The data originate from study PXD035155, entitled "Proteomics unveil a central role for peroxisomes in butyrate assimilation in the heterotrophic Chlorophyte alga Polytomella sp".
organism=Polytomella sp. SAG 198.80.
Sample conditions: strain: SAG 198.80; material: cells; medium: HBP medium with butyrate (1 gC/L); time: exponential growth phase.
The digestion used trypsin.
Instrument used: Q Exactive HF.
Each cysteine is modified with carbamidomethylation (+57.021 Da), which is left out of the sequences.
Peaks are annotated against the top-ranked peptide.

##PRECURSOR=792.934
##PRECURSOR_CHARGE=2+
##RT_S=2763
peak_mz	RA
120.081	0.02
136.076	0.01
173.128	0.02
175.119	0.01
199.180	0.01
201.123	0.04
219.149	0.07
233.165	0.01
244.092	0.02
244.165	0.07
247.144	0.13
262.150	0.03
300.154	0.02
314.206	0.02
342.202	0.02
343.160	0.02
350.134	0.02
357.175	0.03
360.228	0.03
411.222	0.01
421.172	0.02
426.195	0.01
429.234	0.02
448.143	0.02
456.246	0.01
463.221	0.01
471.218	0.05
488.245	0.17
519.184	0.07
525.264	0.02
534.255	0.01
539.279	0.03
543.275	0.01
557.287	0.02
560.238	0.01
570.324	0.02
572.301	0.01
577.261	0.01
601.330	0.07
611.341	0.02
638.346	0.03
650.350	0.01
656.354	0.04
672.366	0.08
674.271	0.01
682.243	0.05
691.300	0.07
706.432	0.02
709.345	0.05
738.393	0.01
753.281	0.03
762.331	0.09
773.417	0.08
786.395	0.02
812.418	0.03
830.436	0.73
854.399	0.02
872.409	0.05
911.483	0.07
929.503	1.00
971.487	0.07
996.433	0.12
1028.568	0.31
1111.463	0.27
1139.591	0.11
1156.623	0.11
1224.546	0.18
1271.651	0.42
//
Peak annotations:
175.119	y1 +R
262.150	y2 +S
488.245	y4 +PE
601.330	y5 +L
672.366	y6 +A
773.417	y7 +T
830.436	y8 +G
929.503	y9 +V
1028.568	y10 +V
1156.623	y11 +Q
1271.651	y12 +D
201.123	b2 +SL
314.206	b3 +I
429.234	b4 +D
557.287	b5 +Q
656.354	b6 +V
471.218	y4-17
812.418	y8-18
911.483	y9-18
456.246	y9-18^2
1139.591	y11-17
411.222	b4-18
539.279	b5-18
638.346	b6-18
738.393	b7-17
173.128	a2
244.092	int DQ
342.202	int LID
343.160	int DQV
357.175	int IDQ
Putative peptide: SLIDQVVGTALPESR - 0.99
Share of listed intensity explained: 68%; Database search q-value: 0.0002; Order taken from the database: S1-L2, P12-E13